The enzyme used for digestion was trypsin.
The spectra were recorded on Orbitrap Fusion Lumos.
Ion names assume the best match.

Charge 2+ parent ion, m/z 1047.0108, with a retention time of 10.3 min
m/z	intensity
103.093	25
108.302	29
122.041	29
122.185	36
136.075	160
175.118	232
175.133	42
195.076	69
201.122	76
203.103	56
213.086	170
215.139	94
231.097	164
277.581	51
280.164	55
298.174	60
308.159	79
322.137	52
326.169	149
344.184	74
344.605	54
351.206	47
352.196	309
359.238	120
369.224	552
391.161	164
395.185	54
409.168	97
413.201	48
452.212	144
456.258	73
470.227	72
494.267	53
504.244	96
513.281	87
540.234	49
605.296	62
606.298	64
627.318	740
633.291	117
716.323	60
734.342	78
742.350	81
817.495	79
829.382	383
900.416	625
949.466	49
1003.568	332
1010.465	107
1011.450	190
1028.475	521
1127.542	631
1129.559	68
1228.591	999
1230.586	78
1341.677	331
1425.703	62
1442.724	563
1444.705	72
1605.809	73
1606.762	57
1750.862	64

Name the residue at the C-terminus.
Arginine (R)

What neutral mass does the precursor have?
With 1.00728 as the proton mass, (m/z − 1.00728) × 2 = 2092.007 Da.

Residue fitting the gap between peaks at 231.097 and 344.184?
The step is 113.087; leucine or isoleucine (L/I) has residue mass 113.084 and matches it.

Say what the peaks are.
y1 +R	175.118
y3 +PP	369.224
y4 +S	456.258
y5 +G	513.281
y6 +N	627.318
y7 +D	742.350
y8 +S	829.382
y9 +A	900.416
y10 +Q	1028.475
y11 +V	1127.542
y12 +T	1228.591
y13 +L	1341.677
y14 +T	1442.724
y15 +Y	1605.809
b2 +ET	231.097
b3 +I	344.184
y3-17	352.196
y10-18	1010.465
y10-17	1011.450
y14-17	1425.703
b2-18	213.086
b3-18	326.169
b4-18	413.201
b5-18	470.227
b6-18	633.291
b7-18	734.342
a2	203.103
internal IS	201.122
internal TI	215.139
internal GYT	322.137
Y immonium	136.075

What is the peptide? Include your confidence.
ETISGYTLTVQASDNGSPPR, probability 99%

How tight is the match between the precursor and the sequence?
theoretical_mz=1047.0109; error=-0.1 ppm.

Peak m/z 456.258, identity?
m/z: 456.258 | Ion: y4 | Description: the last 4 residues (SPPR), charge 1+

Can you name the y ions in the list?
y1, y3, y4, y5, y6, y7, y8, y9, y10, y11, y12, y13, y14 and y15.

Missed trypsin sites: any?
The peptide contains none.